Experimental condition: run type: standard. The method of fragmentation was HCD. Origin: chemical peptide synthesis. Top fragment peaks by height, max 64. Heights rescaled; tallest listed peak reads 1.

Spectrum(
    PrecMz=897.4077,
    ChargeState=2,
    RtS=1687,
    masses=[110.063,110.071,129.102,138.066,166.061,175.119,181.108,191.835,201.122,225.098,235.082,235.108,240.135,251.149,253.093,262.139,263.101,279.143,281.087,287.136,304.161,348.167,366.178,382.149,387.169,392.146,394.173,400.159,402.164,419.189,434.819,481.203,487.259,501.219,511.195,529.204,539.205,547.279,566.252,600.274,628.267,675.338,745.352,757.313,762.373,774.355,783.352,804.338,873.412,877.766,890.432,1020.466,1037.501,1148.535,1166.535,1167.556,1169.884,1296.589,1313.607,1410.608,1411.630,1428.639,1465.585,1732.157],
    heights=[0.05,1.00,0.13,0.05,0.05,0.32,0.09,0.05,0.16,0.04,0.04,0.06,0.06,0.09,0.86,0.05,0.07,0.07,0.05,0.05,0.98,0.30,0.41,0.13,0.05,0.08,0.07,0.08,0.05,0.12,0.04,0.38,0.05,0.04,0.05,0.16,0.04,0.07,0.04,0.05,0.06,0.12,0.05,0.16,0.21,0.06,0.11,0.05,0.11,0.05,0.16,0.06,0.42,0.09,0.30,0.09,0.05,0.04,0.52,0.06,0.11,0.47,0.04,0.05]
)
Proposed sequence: DIHDFEFQSQKDER, 0.99
Elemental formula: C77H112N22O28
Calculated monoisotopic mass: 1792.8016 Da
Error: -0.4 ppm
Explained intensity: 85%
Bonds covered: 12 of 13
Neutral mass: 1792.801 Da
Stretches of unproven order: D1-I2
Assignments: 110.071 (imm(H)), 304.161 (y2), 253.093 (internal HD), 1313.607 (y10), 1428.639 (y11), 1037.501 (y8), 366.178 (b3), 481.203 (b4), 175.119 (y1), 1166.535 (y9), 348.167 (b3-18), 762.373 (y6), 757.313 (b6), 890.432 (y7), 529.204 (internal HDFE), 201.122 (a2), 419.189 (y3), 675.338 (y5), 1411.630 (y11-17), 783.352 (y12^2), 873.412 (y7-17), 251.149 (internal IH), 1148.535 (y9-18), 392.146 (internal DFE), 400.159 (internal HDF), 263.101 (internal DF), 547.279 (y4), 774.355 (y12-18^2), 628.267 (b5), 1020.466 (y8-17), 235.108 (internal DF-28), 1410.608 (y11-18), 287.136 (y2-17), 600.274 (a5), 745.352 (y6-17), 402.164 (y3-17), 1296.589 (y10-17), 225.098 (internal HD-28)